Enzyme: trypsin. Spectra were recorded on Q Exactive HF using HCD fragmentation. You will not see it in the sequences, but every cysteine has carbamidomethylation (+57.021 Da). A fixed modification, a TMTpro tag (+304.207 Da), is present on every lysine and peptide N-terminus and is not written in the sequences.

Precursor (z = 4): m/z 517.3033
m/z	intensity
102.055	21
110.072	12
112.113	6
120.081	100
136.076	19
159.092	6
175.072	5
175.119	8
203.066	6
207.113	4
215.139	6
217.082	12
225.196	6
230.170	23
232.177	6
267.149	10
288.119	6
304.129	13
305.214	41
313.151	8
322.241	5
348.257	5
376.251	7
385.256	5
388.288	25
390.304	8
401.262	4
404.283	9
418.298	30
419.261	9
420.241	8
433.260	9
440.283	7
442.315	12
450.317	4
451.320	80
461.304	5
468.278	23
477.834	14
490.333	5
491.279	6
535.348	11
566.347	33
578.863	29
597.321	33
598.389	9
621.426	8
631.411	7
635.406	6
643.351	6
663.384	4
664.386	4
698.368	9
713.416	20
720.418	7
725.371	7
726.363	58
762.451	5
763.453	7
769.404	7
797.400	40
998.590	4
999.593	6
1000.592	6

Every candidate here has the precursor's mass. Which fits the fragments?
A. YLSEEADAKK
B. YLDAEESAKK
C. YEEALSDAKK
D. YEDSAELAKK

Candidate C. b and y ions matched: 5 for A, 4 for B, 10 for C and 5 for D.

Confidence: high, 99%
Identified fragments: 102.055 imm. E, 136.076 imm. Y, 305.214 tag ion, 440.283 a1, 442.315 y2++, 451.320 y1, 468.278 b1, 477.834 y3++, 535.348 y4++, 578.863 y5++, 597.321 b2, 635.406 y6++, 698.368 a3, 726.363 b3, 769.404 a4, 797.400 b4